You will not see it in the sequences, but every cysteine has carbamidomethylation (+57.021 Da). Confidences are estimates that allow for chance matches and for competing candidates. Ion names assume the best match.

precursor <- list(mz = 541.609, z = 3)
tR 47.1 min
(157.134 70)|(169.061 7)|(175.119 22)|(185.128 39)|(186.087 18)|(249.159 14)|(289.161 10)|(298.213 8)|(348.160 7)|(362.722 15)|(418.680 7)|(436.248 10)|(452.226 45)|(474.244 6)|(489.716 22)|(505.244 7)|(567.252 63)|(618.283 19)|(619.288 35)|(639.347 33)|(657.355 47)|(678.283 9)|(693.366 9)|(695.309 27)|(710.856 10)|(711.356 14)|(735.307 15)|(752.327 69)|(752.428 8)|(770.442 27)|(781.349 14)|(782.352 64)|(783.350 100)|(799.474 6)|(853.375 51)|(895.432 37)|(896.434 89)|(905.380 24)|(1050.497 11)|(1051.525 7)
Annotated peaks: y1 175.12 | y2 289.16 | y3 452.23 | y4 567.25 | y5 695.31 | y5++ 348.16 | y6 752.33 | y7 853.38 | b6 657.36 | b7 770.44 | b8++ 436.25 | y5-NH3 678.28 | y6-NH3 735.31 | y7-NH3++ 418.68 | y11-H2O++ 618.28 | b6-H2O 639.35 | b7-H2O 752.43 | internal GQ 186.09
Interpretation: KLQEGTITGQDYNR
Estimated confidence: confident, 99%
Chemical formula: C68H111N21O25; Monoisotopic mass: 1621.8060 Da; Matched intensity: 44%; Bonds covered: 8 of 13; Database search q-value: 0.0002; From protein: ATPase dynein-related AAA domain-containing protein (aq_2011, O67811); Protein positions: 416-429; Organism: Aquifex aeolicus; Precursor neutral mass: 1621.805 Da; Order not fixed by the main ion series: K1-T6

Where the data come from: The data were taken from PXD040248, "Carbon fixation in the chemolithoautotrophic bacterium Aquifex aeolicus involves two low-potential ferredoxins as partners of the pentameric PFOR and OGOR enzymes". Sample organism: Aquifex aeolicus. Experimental condition: strain: VF5; material: cells; medium: SME mineral medium with H2/CO2 and thiosulfate; time: late exponential phase; extract: soluble fraction. Protein cleavage by trypsin. Instrument and fragmentation method: Q Exactive, HCD.